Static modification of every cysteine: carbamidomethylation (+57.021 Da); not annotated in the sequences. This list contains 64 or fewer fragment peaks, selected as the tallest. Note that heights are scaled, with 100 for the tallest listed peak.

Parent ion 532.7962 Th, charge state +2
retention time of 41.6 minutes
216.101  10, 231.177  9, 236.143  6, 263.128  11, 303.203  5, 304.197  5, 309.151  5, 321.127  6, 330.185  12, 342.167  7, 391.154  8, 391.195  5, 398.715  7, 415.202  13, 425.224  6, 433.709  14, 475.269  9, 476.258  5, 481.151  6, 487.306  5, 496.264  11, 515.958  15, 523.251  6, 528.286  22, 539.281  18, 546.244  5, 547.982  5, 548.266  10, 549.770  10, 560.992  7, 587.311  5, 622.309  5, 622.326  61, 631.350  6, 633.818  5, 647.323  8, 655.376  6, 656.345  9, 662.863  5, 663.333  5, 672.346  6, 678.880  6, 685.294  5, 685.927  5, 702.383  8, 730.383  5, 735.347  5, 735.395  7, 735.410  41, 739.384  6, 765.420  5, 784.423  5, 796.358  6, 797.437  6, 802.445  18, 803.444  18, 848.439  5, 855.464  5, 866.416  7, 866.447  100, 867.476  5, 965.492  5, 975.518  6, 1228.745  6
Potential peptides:
- VVMITSMVGK (confidence 99%)
Mods: none | Molecular formula: C46H85N11O13S2 | Monoisotopic mass: 1063.5770 Da | Observed mass: 1063.578 Da | Order taken from the database: T5-S6, V8-K10
Fragment matches: 303.20 = y3+, 622.33 = y6+, 735.41 = y7+, 866.45 = y8+, 330.19 = b3+, 631.35 = b6+, 848.44 = y8-H2O+

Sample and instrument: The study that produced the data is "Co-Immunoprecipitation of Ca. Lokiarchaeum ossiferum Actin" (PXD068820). Sampled organism(s): Candidatus Lokiarchaeum ossiferum. Sample details: material: formaldehyde-crosslinked cell lysate; treatment: anti-Lokiactin antibody pull-down; extract: immunoprecipitation, on-bead digest. The protease used was trypsin. The instrument used was timsTOF HT.